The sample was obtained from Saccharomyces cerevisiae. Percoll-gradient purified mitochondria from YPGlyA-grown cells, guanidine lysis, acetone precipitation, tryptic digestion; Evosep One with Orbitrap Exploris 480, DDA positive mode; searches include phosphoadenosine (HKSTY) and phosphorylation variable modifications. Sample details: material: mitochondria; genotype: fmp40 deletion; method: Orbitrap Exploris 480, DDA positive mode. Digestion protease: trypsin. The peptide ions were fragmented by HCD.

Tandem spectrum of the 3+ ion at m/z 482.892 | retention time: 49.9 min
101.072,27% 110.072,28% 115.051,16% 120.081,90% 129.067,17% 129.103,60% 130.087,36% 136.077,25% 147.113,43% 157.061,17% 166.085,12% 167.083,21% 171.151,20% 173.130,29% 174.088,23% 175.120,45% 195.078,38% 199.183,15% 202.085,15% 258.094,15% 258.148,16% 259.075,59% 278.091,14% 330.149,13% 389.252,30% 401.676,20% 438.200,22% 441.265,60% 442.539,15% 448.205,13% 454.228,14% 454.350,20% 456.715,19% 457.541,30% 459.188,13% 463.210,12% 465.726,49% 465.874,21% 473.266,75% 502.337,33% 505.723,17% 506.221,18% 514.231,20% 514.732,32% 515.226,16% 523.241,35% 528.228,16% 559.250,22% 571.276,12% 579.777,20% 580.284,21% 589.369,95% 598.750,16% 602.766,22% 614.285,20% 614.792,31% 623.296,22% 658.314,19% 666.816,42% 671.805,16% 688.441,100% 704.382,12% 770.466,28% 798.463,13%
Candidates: no confident match
Precursor neutral mass: 1445.654 Da